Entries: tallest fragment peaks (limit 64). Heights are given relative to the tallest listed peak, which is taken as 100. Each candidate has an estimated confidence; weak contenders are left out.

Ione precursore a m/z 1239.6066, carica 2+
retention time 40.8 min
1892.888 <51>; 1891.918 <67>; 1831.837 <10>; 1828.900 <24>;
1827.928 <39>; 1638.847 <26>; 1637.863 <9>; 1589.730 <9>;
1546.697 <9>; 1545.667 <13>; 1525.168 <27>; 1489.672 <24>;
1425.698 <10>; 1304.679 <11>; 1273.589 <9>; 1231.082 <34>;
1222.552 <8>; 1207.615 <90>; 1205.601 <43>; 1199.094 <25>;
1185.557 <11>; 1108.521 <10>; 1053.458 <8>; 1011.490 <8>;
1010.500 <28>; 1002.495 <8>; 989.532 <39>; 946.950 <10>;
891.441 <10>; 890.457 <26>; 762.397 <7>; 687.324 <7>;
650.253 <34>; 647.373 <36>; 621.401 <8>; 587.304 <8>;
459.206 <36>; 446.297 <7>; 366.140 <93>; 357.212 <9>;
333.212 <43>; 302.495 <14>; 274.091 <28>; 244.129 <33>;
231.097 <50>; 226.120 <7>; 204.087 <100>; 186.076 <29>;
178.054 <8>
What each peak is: y3+ +SVK (333.212) | y4+ +I (446.297) | y6+ +NS (647.373) | y7+ +D (762.397) | y8+ +Q (890.457) | y9+ +V (989.532) | y11+ +TD (1205.601) | y12+ +V (1304.679) | y17+ (1891.918) | y18++ +K (1010.500) | b2+ +TE (231.097) | b4+ +ID (459.206) | b5+ +K (587.304) | b11+ (1273.589) | b13+ +TD (1489.672) | b16+ +VQD (1831.837) | p-NH3++ (1231.082) | internal-IDK (357.212)
Shortlist: {"TEIDKPSQM[+15.9949]QVTDVQDNSISVK": "99%"}
Mods: oxidation on M9
Monoisotopic mass: 2477.1955 Da
Bond coverage: 11 of 21
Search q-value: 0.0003
Protein: Fibronectin (FN1, P02751)
Location: 1631-1652
Organism: Homo sapiens
Measured neutral mass: 2477.199 Da

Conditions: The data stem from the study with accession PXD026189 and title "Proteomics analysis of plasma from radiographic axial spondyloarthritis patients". The sample originates from Homo sapiens. Recorded for this sample: material: depleted plasma; treatment: adalimumab; clinical group: axial spondyloarthritis, non-responder. The protease here was trypsin. Spectrometer: Q Exactive HF.